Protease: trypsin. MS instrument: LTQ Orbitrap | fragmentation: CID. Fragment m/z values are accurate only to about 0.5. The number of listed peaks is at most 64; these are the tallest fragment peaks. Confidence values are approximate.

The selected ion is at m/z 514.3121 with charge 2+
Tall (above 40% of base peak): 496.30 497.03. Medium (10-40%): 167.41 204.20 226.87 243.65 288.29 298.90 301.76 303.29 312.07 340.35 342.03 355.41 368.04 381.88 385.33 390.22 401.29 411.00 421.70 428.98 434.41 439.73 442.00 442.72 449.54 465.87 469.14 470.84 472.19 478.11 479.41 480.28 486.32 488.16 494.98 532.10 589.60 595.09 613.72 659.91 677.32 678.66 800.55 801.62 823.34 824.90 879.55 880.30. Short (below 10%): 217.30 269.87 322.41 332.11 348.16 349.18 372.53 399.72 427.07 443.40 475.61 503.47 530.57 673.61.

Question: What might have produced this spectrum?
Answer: ILVLGPSGSGK (very likely)

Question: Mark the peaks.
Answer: y(2) 204.20 | y(4) 348.16 | b(5) 496.30 | y(9) 801.62

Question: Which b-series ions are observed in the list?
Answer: b5.

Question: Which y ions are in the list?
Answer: y2, y4 and y9.